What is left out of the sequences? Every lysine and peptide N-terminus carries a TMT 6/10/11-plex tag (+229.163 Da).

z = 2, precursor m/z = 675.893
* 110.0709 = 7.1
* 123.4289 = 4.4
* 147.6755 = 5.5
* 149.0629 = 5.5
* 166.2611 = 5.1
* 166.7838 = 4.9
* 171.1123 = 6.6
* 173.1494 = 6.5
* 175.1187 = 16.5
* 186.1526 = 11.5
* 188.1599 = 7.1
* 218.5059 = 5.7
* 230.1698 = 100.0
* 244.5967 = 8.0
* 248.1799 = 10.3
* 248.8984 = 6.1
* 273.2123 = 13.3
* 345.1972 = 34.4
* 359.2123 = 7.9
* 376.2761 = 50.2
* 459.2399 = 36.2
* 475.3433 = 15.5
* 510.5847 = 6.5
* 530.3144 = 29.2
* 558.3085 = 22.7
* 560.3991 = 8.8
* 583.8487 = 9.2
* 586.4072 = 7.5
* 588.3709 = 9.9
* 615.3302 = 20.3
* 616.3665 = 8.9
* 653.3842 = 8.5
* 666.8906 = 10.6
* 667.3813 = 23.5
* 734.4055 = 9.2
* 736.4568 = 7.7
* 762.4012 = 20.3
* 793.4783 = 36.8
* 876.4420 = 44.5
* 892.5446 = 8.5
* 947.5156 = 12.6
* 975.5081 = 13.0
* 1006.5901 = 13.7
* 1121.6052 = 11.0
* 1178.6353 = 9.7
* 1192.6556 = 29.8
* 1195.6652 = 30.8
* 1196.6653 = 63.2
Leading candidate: DNVGFNVK, almost certain, 99%
Mods: only the fixed ones; Calculated mass: 1349.7709 Da; Matched intensity: 60%; Cleavages seen: 7 of 7; Peptide ends: one end was not made by the enzyme
Marked peaks: intact tag = 230.1698; y1 = 376.2761; b6 = 876.4420; y5 = 793.4783; b2 = 459.2399; b1 = 345.1972; a3 = 530.3144; precursor-NH3++ = 667.3813; b3 = 558.3085; b4 = 615.3302; b5 = 762.4012; y2 = 475.3433; y7 = 1006.5901; b7 = 975.5081; a7 = 947.5156; precursor-H2O++ = 666.8906; a5 = 734.4055; y6 = 892.5446; y4 = 736.4568

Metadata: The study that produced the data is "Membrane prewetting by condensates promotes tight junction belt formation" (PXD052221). The sample was prepared from Canis lupus familiaris. The protease used was trypsin. The mass spectrometer used for acquisition was Orbitrap Fusion Lumos.